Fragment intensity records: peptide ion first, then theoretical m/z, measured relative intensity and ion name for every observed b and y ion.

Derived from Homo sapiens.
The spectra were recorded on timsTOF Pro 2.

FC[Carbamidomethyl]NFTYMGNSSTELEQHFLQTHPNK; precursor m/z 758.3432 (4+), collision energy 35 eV
308.106(268)(b2)  358.208(706)(y3)  495.267(593)(y4)  561.296(602)(y9++)  569.218(515)(b4)  625.325(416)(y10++)  670.265(541)(b5)  689.847(545)(y11++)  724.374(351)(y6)  746.389(498)(y12++)
833.329(433)(b6)  861.434(1000)(y14++)  904.950(95)(y15++)  948.466(173)(y16++)  984.526(493)(y8)  1005.487(498)(y17++)  1021.391(589)(b8)  1033.998(883)(y18++)  1121.585(346)(y9)

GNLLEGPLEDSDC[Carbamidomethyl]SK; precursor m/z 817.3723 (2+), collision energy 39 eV
285.156(625)(b3)  394.175(401)(y3)  398.240(944)(b4)  509.202(1000)(y4)  527.282(584)(b5)  584.304(266)(b6)  596.234(435)(y5)  681.357(191)(b7)  711.261(513)(y6)  794.441(277)(b8)
840.304(401)(y7)  923.483(198)(b9)  1038.510(625)(b10)  1050.441(416)(y9)  1107.462(558)(y10)  1236.505(427)(y11)  1349.589(255)(y12)  1462.673(506)(y13)

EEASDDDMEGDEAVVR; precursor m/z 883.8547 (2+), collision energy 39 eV
259.092(488)(b2)  274.187(536)(y2)  330.130(468)(b3)  417.162(542)(b4)  444.293(355)(y4)  532.189(536)(b5)  573.336(331)(y5)  647.216(669)(b6)  688.362(648)(y6)  745.384(1000)(y7)
762.242(481)(b7)  874.427(560)(y8)  893.283(645)(b8)  1005.467(287)(y9)  1022.326(317)(b9)  1079.347(280)(b10)  1120.494(393)(y10)  1235.521(191)(y11)  1350.548(505)(y12)  1437.580(328)(y13)

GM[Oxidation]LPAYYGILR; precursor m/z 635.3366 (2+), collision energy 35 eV
288.203(928)(y2)  458.309(592)(y4)  621.372(974)(y5)  784.435(776)(y6)  855.472(980)(y7)  952.525(1000)(y8)  1065.609(960)(y9)

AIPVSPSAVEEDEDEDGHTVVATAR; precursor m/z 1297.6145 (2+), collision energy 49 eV
418.241(619)(y4)  517.309(495)(y5)  616.378(1000)(y6)  717.425(583)(y7)  911.506(516)(y9)  1026.533(531)(y10)  1195.584(670)(b12)

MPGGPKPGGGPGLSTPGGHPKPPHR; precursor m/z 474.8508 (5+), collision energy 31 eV
286.122(155)(b3)  312.178(85)(y2)  333.176(44)(b7++)  343.143(119)(b4)  366.219(154)(y6++)  409.231(194)(y3)  434.749(185)(y7++)  440.196(128)(b5)  467.234(117)(b11++)  491.770(120)(y9++)
495.745(153)(b12++)  506.283(804)(y4)  540.297(437)(y10++)  552.287(125)(b13++)  568.291(110)(b6)  590.820(108)(y11++)  634.378(231)(y5)  665.344(118)(b7)  719.389(112)(y14++)  722.365(99)(b8)
731.431(1000)(y6)  779.387(116)(b9)  820.404(18)(b19++)  836.408(50)(b10)  868.490(147)(y7)  925.511(89)(y8)  982.533(122)(y9)  990.483(68)(b12)  1014.548(66)(y21++)  1079.586(67)(y10)

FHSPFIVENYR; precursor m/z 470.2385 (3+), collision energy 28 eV
285.135(917)(b2)  372.167(705)(b3)  452.225(927)(y3)  469.219(140)(b4)  536.267(440)(b9++)  581.268(829)(y4)  616.288(591)(b5)  617.798(326)(b10++)  680.336(1000)(y5)  729.372(471)(b6)
793.420(622)(y6)

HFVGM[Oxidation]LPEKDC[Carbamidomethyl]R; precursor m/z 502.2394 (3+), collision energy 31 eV
285.135(689)(b2)  335.150(192)(y2)  351.176(351)(b6++)  384.203(383)(b3)  402.687(477)(y6++)  441.224(568)(b4)  450.177(369)(y3)  459.229(269)(y7++)  464.223(396)(b8++)  528.271(179)(b9++)
561.258(271)(y9++)  578.271(515)(y4)  588.260(313)(b5)  610.792(432)(y10++)  684.326(280)(y11++)  701.344(244)(b6)  707.314(192)(y5)  798.397(179)(b7)  804.367(1000)(y6)  917.451(170)(y7)
927.439(190)(b8)  1121.508(221)(y9)

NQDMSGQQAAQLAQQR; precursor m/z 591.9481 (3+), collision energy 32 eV
243.109(359)(b2)  358.136(709)(b3)  372.212(529)(y6++)  431.236(286)(y3)  489.176(418)(b4)  502.273(940)(y4)  576.208(258)(b5)  615.357(1000)(y5)  633.230(137)(b6)  743.416(520)(y6)
761.288(194)(b7)  814.453(427)(y7)  830.397(225)(y15++)  885.490(311)(y8)  889.347(317)(b8)  1031.421(339)(b10)  1285.661(326)(y12)